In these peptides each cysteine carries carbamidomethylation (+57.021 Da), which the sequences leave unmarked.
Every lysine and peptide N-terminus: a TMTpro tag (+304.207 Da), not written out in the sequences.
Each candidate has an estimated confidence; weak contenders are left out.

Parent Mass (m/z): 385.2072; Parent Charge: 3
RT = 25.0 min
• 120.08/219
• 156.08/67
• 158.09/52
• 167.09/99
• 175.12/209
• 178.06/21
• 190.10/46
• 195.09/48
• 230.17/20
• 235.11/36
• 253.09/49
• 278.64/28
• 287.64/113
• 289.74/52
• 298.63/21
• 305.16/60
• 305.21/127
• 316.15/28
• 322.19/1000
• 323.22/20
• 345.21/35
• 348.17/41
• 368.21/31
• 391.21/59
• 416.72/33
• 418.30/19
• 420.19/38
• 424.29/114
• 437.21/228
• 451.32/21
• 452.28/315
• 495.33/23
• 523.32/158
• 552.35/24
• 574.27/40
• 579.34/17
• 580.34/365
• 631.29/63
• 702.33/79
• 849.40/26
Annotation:
mz,ion
175.12,y1
322.19,y2
437.21,y3
574.27,y4
287.64,y4²⁺
631.29,y5
316.15,y5²⁺
702.33,y6
452.28,b1
523.32,b2
580.34,b3
416.72,b5²⁺
158.09,y1-NH3
305.16,y2-NH3
420.19,y3-NH3
424.29,a1
495.33,a2
552.35,a3
167.09,internal GH-CO
195.09,internal GH
253.09,internal HN[Deamidated]
120.08,imm(F)
305.21,tag ion
Top hit: FAGHN[Deamidated]FR (0.99)
Modifications: deamidation on N5 | Chemical formula: C47[13C]7H77N13[15N]2O13 | Precursor error: -0.3 ppm | Matched intensity: 86% | Organism: Mus musculus | Order taken from the database: none

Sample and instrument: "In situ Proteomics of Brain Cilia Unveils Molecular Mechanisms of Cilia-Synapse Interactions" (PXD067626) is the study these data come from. This one is from Mus musculus. Digestion protease: trypsin. Fragmentation method: HCD.